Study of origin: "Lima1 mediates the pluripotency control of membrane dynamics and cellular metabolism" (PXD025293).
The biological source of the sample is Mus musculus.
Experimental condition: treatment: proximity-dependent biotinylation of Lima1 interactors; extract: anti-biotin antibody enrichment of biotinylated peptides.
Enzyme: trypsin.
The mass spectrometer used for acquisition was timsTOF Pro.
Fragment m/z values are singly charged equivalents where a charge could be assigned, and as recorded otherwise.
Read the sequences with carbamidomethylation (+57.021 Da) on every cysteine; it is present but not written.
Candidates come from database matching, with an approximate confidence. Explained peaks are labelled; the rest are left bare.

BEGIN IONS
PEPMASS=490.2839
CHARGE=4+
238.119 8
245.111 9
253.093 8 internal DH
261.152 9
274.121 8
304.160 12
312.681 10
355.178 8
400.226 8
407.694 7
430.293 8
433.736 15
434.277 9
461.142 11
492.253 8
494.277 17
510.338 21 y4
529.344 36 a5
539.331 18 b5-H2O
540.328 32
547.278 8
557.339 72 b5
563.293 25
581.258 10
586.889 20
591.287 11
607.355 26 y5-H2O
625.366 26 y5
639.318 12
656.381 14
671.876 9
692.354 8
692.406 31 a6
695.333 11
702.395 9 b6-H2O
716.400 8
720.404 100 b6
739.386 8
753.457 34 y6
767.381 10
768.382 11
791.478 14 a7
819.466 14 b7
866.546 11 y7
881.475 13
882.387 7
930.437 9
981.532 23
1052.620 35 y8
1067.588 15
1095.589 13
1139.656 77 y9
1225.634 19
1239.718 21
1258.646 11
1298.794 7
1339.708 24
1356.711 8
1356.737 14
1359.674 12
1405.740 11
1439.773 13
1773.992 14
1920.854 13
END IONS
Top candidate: LRISSYVSWIKDHLIK, 0.99
Molecular formula: C92H148N24O23
Order not shown by the fragments: L1-S5, H13-K16